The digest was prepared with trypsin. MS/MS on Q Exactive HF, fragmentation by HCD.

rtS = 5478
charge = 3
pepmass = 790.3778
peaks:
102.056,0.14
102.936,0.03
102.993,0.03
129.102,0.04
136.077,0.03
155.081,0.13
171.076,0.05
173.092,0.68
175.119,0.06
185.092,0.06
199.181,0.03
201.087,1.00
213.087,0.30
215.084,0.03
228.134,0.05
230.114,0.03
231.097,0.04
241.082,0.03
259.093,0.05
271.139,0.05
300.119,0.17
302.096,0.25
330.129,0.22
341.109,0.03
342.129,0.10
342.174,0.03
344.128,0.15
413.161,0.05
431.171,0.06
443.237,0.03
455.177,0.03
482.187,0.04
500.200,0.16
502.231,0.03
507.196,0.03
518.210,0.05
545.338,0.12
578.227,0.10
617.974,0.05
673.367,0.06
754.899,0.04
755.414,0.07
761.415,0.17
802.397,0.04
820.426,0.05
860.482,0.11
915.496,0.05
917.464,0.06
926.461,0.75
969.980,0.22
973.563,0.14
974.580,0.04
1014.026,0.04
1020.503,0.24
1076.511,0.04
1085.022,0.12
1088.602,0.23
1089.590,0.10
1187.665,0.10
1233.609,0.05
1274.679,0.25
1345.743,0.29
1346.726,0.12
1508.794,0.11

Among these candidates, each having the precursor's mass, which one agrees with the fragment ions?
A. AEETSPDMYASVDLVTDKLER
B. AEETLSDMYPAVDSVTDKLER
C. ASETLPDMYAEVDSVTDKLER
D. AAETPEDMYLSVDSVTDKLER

Answer A: AEETSPDMYASVDLVTDKLER. Match counts for b and y ions: 21 for A, 10 for B, 4 for C and 4 for D.

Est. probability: 99%
Interpreted peaks: 201.087: b(2), 926.461: y(16) 2+, 173.092: a(2), 213.087: PD internal, 1345.743: y(12), 1274.679: y(11), 1020.503: y(18) 2+, 1088.602: y(9), 330.129: b(3), 969.980: y(17) 2+, 300.119: SPD internal, 761.415: y(6), 500.200: b(5)-H2O, 344.128: PDM internal, 102.056: imm E, 973.563: y(8), 545.338: y(4), 1085.022: y(19) 2+, 860.482: y(7), 1508.794: y(13), 1187.665: y(10), 578.227: PDMYA internal, 431.171: b(4), 175.119: y(1), 673.367: y(12) 2+, 185.092: SP internal, 917.464: y(16)-H2O 2+, 259.093: EE internal, 518.210: b(5), 820.426: y(14) 2+, 413.161: b(4)-H2O, 231.097: ET internal, 1076.511: y(19)-NH3 2+, 754.899: y(13) 2+, 136.077: imm Y, 241.082: EE-H2O internal